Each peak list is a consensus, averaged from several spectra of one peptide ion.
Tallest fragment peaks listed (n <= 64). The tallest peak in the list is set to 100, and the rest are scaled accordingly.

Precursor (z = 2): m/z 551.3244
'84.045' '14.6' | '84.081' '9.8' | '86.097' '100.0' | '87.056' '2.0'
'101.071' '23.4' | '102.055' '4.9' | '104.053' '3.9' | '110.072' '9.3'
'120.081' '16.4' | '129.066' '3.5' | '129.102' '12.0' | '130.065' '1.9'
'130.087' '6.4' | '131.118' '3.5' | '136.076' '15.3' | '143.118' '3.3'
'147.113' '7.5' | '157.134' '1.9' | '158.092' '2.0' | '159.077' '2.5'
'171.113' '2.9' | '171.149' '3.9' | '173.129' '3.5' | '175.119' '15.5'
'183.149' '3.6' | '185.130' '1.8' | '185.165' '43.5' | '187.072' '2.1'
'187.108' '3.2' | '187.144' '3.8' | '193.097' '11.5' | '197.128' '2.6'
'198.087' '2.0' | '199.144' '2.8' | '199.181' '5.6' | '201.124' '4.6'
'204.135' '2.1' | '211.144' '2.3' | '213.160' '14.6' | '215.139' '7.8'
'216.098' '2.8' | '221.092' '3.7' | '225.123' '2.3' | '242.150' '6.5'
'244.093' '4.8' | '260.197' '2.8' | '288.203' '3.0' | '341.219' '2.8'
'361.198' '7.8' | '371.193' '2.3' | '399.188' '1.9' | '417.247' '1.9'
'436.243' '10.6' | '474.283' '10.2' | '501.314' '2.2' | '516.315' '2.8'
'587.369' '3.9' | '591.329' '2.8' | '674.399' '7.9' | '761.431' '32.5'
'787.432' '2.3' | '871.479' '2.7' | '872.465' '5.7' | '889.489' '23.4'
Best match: VLQSSILWR [almost certain, 99%]
Modifications: none
Matched intensity: 64%
Source protein: 3-isopropylmalate dehydrogenase (leuB, P30125)
Organism: Escherichia coli
Order taken from the database: V1-L2
Ion assignments: 84.045 = Q-NH3 immonium, 86.097 = L/I immonium, 101.071 = Q immonium, 158.092 = y1-NH3, 173.129 = int. SI-CO, 175.119 = y1, 185.165 = a2, 198.087 = int. QS-H2O, 201.124 = int. SI, 213.160 = b2, 216.098 = int. QS, 242.150 = int. LQ, 341.219 = b3, 361.198 = y2, 436.243 = y7-H2O^2+, 474.283 = y3, 587.369 = y4, 674.399 = y5, 761.431 = y6, 871.479 = y7-H2O, 872.465 = y7-NH3, 889.489 = y7

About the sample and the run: Taxonomy: Escherichia coli. The data were collected using HCD fragmentation.